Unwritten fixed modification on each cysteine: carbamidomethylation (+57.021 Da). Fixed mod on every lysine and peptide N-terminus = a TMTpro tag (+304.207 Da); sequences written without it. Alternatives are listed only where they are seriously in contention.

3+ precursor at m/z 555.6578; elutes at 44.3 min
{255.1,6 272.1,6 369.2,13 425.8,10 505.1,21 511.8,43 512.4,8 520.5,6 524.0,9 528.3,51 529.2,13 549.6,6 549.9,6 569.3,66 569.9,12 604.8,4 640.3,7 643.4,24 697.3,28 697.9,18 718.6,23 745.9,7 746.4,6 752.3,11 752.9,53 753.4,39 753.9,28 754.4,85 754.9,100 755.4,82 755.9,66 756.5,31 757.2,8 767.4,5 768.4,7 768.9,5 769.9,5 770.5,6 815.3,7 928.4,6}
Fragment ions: y2-NH3 at 255.1, y2 at 272.1, b1++ or y3-NH3 at 369.2, b2++ at 425.8, b4++ at 511.8, y5 at 528.3, y5 isotope at 529.2, precursor-H2O+++ at 549.9, b5++ at 569.3, b6++ at 604.8, b7++ at 640.3, y6 at 643.4, b8++ at 697.3, b9++ at 745.9, y8 at 815.3, y9 at 928.4
ID: KLGDDAANPR (confident, 99%)
Modifications: only the fixed ones | Calculated mass: 1663.9503 Da | Mass error: +0.8 ppm | Bonds covered: 8 of 9 | Order taken from the database: G3-D4

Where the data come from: Sample organism: Streptomyces formicae. The sample: material: whole-cell biomass; medium: SFM agar; time: 5 days growth. The proteins were cleaved with trypsin. The peptide ions were fragmented by CID; the mass spectrometer was Orbitrap Eclipse. Fragment masses are of low resolution, good to about 0.5 m/z.